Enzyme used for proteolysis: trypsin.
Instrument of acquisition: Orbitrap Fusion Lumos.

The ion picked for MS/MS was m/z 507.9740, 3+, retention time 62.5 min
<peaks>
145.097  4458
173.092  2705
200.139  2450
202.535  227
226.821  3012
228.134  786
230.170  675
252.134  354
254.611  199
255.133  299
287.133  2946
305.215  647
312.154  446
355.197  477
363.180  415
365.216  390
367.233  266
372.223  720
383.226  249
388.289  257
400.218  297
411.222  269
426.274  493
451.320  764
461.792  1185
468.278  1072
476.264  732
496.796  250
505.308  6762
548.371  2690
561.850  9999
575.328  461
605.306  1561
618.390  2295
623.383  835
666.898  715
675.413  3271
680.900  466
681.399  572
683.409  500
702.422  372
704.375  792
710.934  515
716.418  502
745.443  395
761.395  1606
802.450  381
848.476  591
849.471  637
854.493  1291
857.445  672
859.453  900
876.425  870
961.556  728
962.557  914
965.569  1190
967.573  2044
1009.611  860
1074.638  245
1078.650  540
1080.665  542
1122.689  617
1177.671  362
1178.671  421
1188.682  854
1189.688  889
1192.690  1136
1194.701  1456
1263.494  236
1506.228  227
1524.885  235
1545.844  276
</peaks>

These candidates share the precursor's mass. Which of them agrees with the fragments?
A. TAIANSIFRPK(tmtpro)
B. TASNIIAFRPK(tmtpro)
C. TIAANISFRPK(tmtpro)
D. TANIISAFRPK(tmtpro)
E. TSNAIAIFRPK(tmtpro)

It is D, TANIISAFRPK(tmtpro). For the b and y ions, the match counts are 6 for A, 7 for B, 4 for C, 14 for D and 4 for E.

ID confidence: 0.99
Marked peaks:
| m/z | ion |
|---|---|
| 145.097 | a2 |
| 173.092 | b2 |
| 200.139 | int. NI-CO |
| 228.134 | int. NI |
| 287.133 | b3 |
| 305.215 | intact tag |
| 372.223 | a4 |
| 400.218 | b4 |
| 426.274 | y4 2+ |
| 451.320 | y1 |
| 461.792 | y5 2+ |
| 496.796 | y6-NH3 2+ |
| 505.308 | y6 2+ |
| 548.371 | y2 |
| 561.850 | y7 2+ |
| 618.390 | y8 2+ |
| 666.898 | y9-NH3 2+ |
| 675.413 | y9 2+ |
| 702.422 | y10-NH3 2+ |
| 710.934 | y10 2+ |
| 1009.611 | y6 |
| 1122.689 | y7 |